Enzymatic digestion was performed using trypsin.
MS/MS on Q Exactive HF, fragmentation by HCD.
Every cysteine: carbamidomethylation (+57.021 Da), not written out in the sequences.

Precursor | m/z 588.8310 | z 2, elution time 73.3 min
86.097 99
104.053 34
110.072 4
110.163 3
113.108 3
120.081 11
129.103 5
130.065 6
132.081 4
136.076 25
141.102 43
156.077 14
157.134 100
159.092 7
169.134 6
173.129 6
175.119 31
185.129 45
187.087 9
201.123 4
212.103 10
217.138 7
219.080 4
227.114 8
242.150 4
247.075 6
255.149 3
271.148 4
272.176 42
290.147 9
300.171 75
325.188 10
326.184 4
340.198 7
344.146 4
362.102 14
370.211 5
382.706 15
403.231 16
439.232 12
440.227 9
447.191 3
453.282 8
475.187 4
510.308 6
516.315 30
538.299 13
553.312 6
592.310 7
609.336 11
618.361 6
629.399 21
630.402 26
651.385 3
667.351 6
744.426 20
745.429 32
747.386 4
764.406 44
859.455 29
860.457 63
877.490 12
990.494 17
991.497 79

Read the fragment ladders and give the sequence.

The uncharged mass of the precursor at m/z 588.8310 (2+) is 1175.647 Da.

Beginning at water plus a proton (19.018), read the y ions from the C-terminus:
y1 156.077: +137.059 = H
y2 227.114: +71.037 = A
y3 326.184: +99.070 = V
y4 440.227: +114.043 = N
y5 553.312: +113.085 = L/I
y6 667.351: +114.039 = N
y7 764.406: +97.055 = P
y8 877.490: +113.084 = L/I
Difference between MH+ and the last y ion: 299.16 = a gap, perhaps L/I + W

b series, read from the N-terminus, starting from a proton (1.007):
b2 300.171: +299.164 = a gap, perhaps L/I + W
b4 510.308: +210.137 = a gap, perhaps L/I + P

Together the steps give [299.164 Da]LPNLNVAH, with each open stretch written as its mass. L is written for L/I.

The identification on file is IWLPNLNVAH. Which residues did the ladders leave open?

Gap 299.164 -> IW (299.163)
Calculated mass 1175.645 Da; observed 1175.647 Da.

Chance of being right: 99%
Peak assignments: Imm-L/I 86.097, Imm-H 110.072, y1 156.077, Imm-W 159.092, y2 227.114, a2 272.176, b2 300.171, LPN internal 325.188, y3 326.184, y7++ 382.706, PNLN internal 439.232, y4 440.227, b4 510.308, PNLNV internal 538.299, y5 553.312, PNLNVA internal 609.336, y6 667.351, y7-NH3 747.386, y7 764.406, y8-NH3 860.457, y8 877.490